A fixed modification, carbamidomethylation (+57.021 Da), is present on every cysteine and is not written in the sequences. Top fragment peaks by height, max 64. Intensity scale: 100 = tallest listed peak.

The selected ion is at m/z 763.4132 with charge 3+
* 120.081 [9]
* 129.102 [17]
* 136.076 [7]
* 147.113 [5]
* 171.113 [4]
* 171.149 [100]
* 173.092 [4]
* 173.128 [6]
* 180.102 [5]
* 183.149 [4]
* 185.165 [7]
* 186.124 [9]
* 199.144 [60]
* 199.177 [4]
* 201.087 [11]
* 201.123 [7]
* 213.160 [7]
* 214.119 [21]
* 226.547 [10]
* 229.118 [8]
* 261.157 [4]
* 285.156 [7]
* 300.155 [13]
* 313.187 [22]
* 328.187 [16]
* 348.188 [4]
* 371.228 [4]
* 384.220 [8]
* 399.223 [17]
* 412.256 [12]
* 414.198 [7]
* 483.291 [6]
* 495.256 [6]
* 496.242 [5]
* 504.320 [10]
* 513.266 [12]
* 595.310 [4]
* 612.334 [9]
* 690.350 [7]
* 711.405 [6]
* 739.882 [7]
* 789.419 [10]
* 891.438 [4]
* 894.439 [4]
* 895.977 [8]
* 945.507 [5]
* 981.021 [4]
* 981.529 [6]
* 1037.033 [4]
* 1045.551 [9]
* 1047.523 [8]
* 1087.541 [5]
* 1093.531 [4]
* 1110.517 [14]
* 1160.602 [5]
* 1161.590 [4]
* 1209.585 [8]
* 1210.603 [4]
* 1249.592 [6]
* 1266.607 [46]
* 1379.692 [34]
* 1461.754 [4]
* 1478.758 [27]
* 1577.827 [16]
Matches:
1. VVEAVNVVVIGVSEREFNKNS (very high)
PTMs: none
Protein's organism: Fervidobacterium pennivorans
Marked peaks:
y3 348.188
y7 894.439
y9 1110.517
y10 1209.585
y11 1266.607
y12 1379.692
y12++ 690.350
y13 1478.758
y13++ 739.882
y14 1577.827
y14++ 789.419
y16++ 895.977
y17++ 945.507
y18++ 981.021
y19++ 1045.551
b2 199.144
b3 328.187
b4 399.223
b6 612.334
b7 711.405
y11-NH3 1249.592
y19-NH3++ 1037.033
b6-NH3 595.310
a2 171.149
a4 371.228
AV internal 171.113
EA-CO internal 173.092
VI-CO internal 185.165
VN-CO internal 186.124
EA internal 201.087
VE-CO internal 201.123
VI internal 213.160
VN internal 214.119
VE internal 229.118
AVN internal 285.156
VEA internal 300.155
VNV internal 313.187
VNVV internal 412.256
EAVN internal 414.198
F immonium 120.081
y18++ 13C 981.529

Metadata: The sample was obtained from Fervidobacterium pennivorans DSM 9078. Experimental condition: strain: DSM 9078; genome: CP003260. For digestion, trypsin was used. Source instrument: Orbitrap Exploris 480.